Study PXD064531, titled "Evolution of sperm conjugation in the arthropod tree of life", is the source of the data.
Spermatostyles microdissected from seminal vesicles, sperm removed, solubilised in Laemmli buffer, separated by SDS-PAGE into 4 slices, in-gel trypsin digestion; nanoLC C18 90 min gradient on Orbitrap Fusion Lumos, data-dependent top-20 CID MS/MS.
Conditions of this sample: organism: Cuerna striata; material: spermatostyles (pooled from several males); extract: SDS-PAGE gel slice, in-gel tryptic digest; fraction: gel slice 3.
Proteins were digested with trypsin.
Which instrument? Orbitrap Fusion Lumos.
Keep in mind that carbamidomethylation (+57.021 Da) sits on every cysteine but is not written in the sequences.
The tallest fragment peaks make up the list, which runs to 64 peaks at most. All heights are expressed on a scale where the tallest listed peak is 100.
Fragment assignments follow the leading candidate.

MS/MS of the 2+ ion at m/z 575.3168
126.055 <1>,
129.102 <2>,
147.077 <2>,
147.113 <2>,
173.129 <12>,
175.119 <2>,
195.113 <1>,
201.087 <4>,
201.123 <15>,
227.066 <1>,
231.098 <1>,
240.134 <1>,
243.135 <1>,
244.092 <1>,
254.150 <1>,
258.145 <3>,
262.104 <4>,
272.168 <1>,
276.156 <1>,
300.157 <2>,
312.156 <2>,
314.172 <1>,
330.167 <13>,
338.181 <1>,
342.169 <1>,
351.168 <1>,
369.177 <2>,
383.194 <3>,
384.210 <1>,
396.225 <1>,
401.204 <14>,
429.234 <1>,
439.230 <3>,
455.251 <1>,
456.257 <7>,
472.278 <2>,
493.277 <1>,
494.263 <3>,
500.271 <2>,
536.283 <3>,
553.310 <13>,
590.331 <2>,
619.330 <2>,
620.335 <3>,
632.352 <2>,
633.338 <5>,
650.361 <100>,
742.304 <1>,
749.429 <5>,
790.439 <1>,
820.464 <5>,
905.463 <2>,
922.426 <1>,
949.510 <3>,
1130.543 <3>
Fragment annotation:
- y_1+ +R, 175.119
- y_4+ +PPS, 456.257
- y_5+ +P, 553.310
- y_6+ +P, 650.361
- y_7+ +V, 749.429
- y_8+ +A, 820.464
- y_9+ +E, 949.510
- b_2+ +SL, 201.123
- b_3+ +E, 330.167
- b_4+ +A, 401.204
- b_5+ +V, 500.271
- y_4-NH3+, 439.230
- y_5-NH3+, 536.283
- y_6-H2O+, 632.352
- y_6-NH3+, 633.338
- b_3-H2O+, 312.156
- b_4-H2O+, 383.194
- a_2+, 173.129
- a_5+, 472.278
- internal PP, 195.113
- internal EA, 201.087
- internal LE, 243.135
- internal EAV, 300.157
- internal LEA, 314.172
Match: SLEAVPPPPSR
ID confidence: very strong, 99%
Calculated monoisotopic mass: 1148.6190 Da; Mass error: +0.1 ppm; Explained intensity: 80%; Bonds covered: 7 of 10; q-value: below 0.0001; Observed mass: 1148.619 Da